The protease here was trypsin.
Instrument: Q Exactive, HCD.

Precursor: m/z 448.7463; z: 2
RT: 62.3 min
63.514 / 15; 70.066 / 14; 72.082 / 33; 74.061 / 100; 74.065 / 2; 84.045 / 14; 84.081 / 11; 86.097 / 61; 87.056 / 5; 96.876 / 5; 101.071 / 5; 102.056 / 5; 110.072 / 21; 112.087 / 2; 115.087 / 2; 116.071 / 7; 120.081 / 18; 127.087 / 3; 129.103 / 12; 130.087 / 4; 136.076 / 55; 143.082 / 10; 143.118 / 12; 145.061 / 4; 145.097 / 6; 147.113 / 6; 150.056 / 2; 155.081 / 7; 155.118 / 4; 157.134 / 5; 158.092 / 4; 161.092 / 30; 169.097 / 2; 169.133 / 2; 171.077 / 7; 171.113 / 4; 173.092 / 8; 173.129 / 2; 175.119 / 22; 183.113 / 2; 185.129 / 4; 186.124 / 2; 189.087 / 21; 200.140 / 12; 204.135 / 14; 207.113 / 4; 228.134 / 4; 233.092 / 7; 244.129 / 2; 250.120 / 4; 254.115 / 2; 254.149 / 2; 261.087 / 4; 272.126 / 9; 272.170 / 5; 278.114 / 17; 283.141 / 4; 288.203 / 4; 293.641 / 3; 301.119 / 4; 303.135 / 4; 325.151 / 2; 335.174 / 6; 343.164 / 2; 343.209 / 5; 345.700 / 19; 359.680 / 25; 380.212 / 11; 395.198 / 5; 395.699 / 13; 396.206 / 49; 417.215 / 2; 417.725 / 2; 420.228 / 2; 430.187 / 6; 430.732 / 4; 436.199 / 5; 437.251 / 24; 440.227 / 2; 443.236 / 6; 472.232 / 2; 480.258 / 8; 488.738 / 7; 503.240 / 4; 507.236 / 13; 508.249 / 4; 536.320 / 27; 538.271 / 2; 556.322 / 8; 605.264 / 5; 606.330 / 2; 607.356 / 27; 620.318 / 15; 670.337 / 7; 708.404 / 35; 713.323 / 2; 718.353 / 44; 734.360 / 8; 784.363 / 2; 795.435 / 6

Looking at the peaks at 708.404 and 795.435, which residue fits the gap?
Spacing 87.031 -> serine (S), residue mass 87.032.

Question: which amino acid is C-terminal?
That is arginine (R).

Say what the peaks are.
- y1, 175.119
- y3, 437.251
- y4, 536.320
- y5, 607.356
- y6, 708.404
- y7, 795.435
- b2, 189.087
- y1-NH3, 158.092
- y3-NH3, 420.228
- y6-H2O(2+), 345.700
- b2-H2O, 171.077
- b3-H2O, 272.126
- b4-H2O, 343.164
- a1, 74.061
- a2, 161.092
- imm(V), 72.082
- imm(R-NH3), 112.087
- imm(Y), 136.076

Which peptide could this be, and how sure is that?
TSTAVYVR, confident, 99%

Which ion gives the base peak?
m/z 74.061 is assigned as a1, that is, the first residue (T), charge 1+, minus CO.

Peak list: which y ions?
y1, y3, y4, y5, y6 and y7.

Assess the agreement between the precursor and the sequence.
Computed m/z 448.7454, giving +1.9 ppm error.